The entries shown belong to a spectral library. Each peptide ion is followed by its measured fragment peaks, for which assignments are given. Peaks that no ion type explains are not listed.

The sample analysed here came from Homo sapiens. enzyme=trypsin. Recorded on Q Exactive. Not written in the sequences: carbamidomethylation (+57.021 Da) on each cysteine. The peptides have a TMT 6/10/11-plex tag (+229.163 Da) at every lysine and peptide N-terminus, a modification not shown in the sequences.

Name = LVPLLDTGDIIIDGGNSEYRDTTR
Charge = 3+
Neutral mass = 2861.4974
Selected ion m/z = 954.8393
175.1188 <22> (y1)
183.1491 <22> (internal-PL-28)
197.1281 <5> (internal-VP)
201.1227 <4> (internal-LD-28)
211.1439 <21> (internal-PL)
217.0821 <4> (internal-DT)
229.1178 <5> (internal-LD)
230.1701 <100> (whole tag)
256.0923 <4> (internal-DTG-18)
274.1029 <12> (internal-DTG)
315.2591 <38> (a1)
324.2281 <5> (internal-PLL)
343.2539 <82> (b1)
377.2140 <24> (y3)
387.1881 <4> (internal-LDTG)
389.1305 <5> (internal-DTGD)
406.2079 <4> (y6^2+)
414.3276 <13> (a2)
439.2545 <13> (internal-PLLD)
442.3227 <63> (b2)
492.2412 <6> (y4)
539.3760 <3> (b3)
652.4587 <27> (b4)
765.5439 <5> (b5)
794.3785 <10> (y6-17)
811.4093 <4> (y6)
880.5705 <14> (b6)
1153.6687 <15> (b9)
1238.5372 <11> (y11-17)
1255.5663 <38> (y11)
1266.7570 <5> (b10)
1353.5740 <6> (y12-17)
1466.6447 <4> (y13-17)
1709.8424 <4> (y15)
ID confidence: high

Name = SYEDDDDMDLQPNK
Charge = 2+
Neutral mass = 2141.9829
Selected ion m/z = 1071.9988
230.1703 <100> (whole tag)
289.2075 <14> (a1)
317.2034 <23> (b1)
376.2746 <46> (y1)
490.3193 <16> (y2)
587.3715 <86> (y3)
724.3337 <40> (b4)
839.3588 <30> (b5)
954.3856 <24> (b6)
1069.4163 <43> (b7)
1315.4838 <31> (b9)
ID confidence: high

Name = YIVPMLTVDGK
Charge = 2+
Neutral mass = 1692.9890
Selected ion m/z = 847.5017
197.1290 <1> (internal-VP)
201.1056 <7> (internal-PM-28)
215.1390 <1> (internal-LT)
229.1006 <11> (internal-PM)
230.1702 <86> (whole tag)
328.1668 <2> (internal-VPM)
342.1846 <9> (internal-PML)
365.2387 <32> (a1)
376.2756 <8> (y1)
393.2337 <100> (b1)
433.2971 <56> (y2)
443.2318 <4> (internal-PMLT)
478.3228 <27> (a2)
506.3177 <82> (b2)
530.3140 <1> (y3-18)
577.3905 <11> (a3)
605.3857 <40> (b3)
647.3925 <8> (y4)
657.3276 <3> (internal-PMLTVD)
730.4330 <1> (y5-18)
748.4399 <15> (y5)
805.4847 <2> (a5)
833.4788 <5> (b5)
843.5131 <1> (y6-18)
861.5241 <7> (y6)
946.5616 <1> (b6)
992.5633 <4> (y7)
1071.6066 <4> (y8-18)
1089.6169 <35> (y8)
1188.6858 <5> (y9)
1261.6974 <1> (b9)
1301.7667 <1> (y10)
ID confidence: high